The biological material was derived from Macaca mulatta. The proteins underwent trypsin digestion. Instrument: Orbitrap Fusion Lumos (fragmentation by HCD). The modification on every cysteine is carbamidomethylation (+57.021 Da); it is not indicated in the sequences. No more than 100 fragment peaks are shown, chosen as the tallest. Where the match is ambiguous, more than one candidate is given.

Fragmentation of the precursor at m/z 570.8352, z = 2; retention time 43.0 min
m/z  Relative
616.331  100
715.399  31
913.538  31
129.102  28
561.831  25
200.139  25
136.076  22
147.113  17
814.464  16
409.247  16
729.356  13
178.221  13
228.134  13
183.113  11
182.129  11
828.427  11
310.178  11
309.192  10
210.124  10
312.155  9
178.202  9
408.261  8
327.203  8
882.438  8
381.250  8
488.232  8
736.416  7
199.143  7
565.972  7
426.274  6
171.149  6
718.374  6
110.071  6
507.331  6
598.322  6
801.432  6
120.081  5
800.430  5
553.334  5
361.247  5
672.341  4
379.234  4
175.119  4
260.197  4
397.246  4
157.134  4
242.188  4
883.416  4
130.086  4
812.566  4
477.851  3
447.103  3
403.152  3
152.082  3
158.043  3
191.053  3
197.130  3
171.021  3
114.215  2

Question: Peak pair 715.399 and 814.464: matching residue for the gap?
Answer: The gap equals 99.065 and corresponds to valine (V), which has a residue mass of 99.068.

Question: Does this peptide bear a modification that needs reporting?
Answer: No, none.

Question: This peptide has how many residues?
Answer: 11 residues in total.

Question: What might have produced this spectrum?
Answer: QVVVVPPTSSK - confident, 99%

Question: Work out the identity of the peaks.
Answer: 147.113 = y1 | 616.331 = y6 | 715.399 = y7 | 814.464 = y8 | 913.538 = y9 | 228.134 = b2 | 327.203 = b3 | 426.274 = b4 | 129.102 = y1-18 | 130.086 = y1-17 | 598.322 = y6-18 | 210.124 = b2-18 | 309.192 = b3-18 | 310.178 = b3-17 | 408.261 = b4-18 | 409.247 = b4-17 | 507.331 = b5-18 | 200.139 = a2 | 561.831 = precursor-18^2+ | 171.149 = internal VV-28 | 197.130 = internal VP | 199.143 = internal VV

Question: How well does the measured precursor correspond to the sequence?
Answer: Using the theoretical m/z of 570.8348, one obtains an error of +0.7 ppm.